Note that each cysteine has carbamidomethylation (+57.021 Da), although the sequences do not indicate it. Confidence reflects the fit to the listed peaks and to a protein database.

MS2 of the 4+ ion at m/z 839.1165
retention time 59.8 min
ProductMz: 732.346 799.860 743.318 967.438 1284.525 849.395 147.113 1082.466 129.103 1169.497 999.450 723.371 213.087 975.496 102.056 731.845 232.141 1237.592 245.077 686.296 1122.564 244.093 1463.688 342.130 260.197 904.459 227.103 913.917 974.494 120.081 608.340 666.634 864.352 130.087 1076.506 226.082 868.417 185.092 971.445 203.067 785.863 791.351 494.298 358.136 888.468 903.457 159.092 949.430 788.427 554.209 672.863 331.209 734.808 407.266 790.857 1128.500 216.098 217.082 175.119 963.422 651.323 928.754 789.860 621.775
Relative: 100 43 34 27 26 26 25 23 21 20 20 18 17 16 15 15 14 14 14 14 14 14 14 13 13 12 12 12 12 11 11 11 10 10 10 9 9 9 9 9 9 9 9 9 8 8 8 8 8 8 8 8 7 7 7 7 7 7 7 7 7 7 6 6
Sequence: SKEGHSLEMENENLVENGADSDEDDNSFLK at M+1
Conf.: 85%
Formula: C136H210N38O59S
Intensity explained: 57%
Bonds covered: 20 of 29
Protein match: LIM domain and actin-binding protein 1 (LIMA1, Q9UHB6)
Residues: 666-695
Peak annotations: 799.86 [b14^2+]; 743.32 [b13^2+]; 967.44 [y8]; 1284.53 [y11]; 849.40 [b15^2+]; 147.11 [y1]; 1082.47 [y9]; 129.10 [y1-18]; 1169.50 [y10]; 999.45 [b9]; 723.37 [y6]; 102.06 [E immonium]; 245.08 [int(DE)]; 686.30 [b12^2+]; 244.09 [int(EN)]; 260.20 [y2]; 913.92 [b16^2+]; 120.08 [F immonium]; 608.34 [y5]; 666.63 [b18^3+]; 130.09 [y1-17]; 226.08 [int(EN-18)]; 868.42 [b8]; 203.07 [int(DS)]; 791.35 [b14-17^2+]; 494.30 [y4]; 358.14 [int(NEN)]; 949.43 [y8-18]; 734.81 [b13-17^2+]; 407.27 [y3]; 790.86 [b14-18^2+]; 1128.50 [b10]; 216.10 [int(EN-28)]; 217.08 [int(DE-28)]; 621.78 [b11^2+]
Further peaks fit a co-eluting peptide: PDPEDFADEQSLVGR, 2+, precursor 837.88. Ions: 175.12 [y1]; 213.09 [b2]; 232.14 [y2]; 331.21 [y3]; 554.21 [b5]; 788.43 [y7]; 903.46 [y8]; 974.49 [y9]

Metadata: Organism: Homo sapiens. Sample conditions: material: bladder tissue; method: LC-MS/MS, Q Exactive HF. Proteins were cut into peptides with trypsin. These are HCD spectra.